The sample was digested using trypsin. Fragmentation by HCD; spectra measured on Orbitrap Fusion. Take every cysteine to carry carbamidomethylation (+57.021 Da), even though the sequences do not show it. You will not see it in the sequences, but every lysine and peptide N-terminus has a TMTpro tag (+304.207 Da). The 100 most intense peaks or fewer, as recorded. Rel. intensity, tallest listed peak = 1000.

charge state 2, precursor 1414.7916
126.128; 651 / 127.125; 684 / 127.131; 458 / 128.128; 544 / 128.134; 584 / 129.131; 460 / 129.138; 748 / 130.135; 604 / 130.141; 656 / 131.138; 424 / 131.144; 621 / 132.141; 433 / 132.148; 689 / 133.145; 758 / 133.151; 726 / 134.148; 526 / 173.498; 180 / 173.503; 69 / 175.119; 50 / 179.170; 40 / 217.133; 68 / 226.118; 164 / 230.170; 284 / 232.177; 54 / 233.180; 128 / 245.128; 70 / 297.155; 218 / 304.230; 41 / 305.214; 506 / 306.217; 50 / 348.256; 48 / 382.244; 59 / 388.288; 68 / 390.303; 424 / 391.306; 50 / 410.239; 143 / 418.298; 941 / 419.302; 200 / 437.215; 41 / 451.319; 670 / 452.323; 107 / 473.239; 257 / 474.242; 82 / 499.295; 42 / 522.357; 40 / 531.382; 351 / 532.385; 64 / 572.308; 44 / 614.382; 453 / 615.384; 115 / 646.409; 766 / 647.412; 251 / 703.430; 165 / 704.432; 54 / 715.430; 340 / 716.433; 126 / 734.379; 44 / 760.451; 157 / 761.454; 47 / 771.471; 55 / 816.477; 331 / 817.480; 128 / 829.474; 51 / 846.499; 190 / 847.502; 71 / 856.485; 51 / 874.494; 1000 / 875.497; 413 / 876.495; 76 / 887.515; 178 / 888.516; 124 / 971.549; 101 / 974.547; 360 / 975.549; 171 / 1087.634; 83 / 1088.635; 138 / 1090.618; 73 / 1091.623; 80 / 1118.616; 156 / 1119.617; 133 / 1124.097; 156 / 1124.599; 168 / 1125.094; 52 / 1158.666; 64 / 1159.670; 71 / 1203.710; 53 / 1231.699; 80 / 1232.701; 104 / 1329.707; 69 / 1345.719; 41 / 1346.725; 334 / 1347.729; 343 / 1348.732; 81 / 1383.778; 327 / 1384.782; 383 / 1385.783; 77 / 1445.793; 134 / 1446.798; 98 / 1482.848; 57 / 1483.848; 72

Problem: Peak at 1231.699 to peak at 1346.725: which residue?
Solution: Gap of 115.026 observed, consistent with residue mass 115.027 for aspartate (D).

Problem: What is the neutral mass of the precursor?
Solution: 2827.569 Da, from (m/z − 1.00728) × 2.

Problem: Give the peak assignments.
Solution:
- y1 +K, 451.319
- y2 +Y, 614.382
- y3 +T, 715.430
- y4 +T, 816.477
- y5 +A, 887.515
- y6 +S, 974.547
- y7 +L, 1087.634
- y8 +A, 1158.666
- y10 +PQ, 1383.778
- y11 +V, 1482.848
- b1 +I, 418.298
- b2 +L, 531.382
- b3 +D, 646.409
- b4 +G, 703.430
- b5 +G, 760.451
- b6 +N, 874.494
- b7 +P, 971.549
- b8 +F, 1118.616
- b9 +L, 1231.699
- b10 +D, 1346.725
- b11 +V, 1445.793
- b6-18, 856.485
- b10-17, 1329.707
- a1, 390.303
- a6, 846.499
- a8, 1090.618
- a9, 1203.710
- internal PF-28, 217.133
- internal PQ, 226.118
- internal PF, 245.128
- internal PQA, 297.155
- internal PQAL, 410.239
- internal PFLD, 473.239
- internal PFLDV, 572.308
- intact tag, 305.214
- reporter, 126.128
- reporter, 127.125
- reporter, 127.131
- reporter, 128.128
- reporter, 128.134
- reporter, 129.131
- reporter, 129.138
- reporter, 130.135
- reporter, 130.141
- reporter, 131.138
- reporter, 131.144
- reporter, 132.141
- reporter, 132.148
- reporter, 133.145
- reporter, 133.151
- reporter, 134.148
- intact tag M+1, 306.217
- a1 M+1, 391.306
- b1 M+1, 419.302
- y1 M+1, 452.323
- internal PFLD M+1, 474.242
- b2 M+1, 532.385
- y2 M+1, 615.384
- b3 M+1, 647.412
- b4 M+1, 704.432
- y3 M+1, 716.433
- b5 M+1, 761.454
- y4 M+1, 817.480
- a6 M+1, 847.502
- b6 M+1, 875.497
- b6 M+2, 876.495
- y5 M+1, 888.516
- y6 M+1, 975.549
- a8 M+1, 1091.623
- b8 M+1, 1119.617
- y8 M+1, 1159.670
- b9 M+1, 1232.701
- b10 M+1, 1347.729
- b10 M+2, 1348.732
- y10 M+1, 1384.782
- y10 M+2, 1385.783
- b11 M+1, 1446.798
- y11 M+1, 1483.848

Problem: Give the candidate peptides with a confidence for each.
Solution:
  ILDGGNPFLDVPQALSATTYK (0.99)

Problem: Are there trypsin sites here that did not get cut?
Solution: The peptide contains none.

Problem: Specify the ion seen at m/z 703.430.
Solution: m/z 703.430 is labelled b4, which refers to the first 4 residues (ILDG), charge 1+.

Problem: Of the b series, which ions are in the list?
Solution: b1, b2, b3, b4, b5, b6, b7, b8, b9, b10 and b11.

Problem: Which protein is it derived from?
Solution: Pleckstrin and Sec7 domain containing 2 (Psd2, A0ABK0L6K1), residues 555 to 575.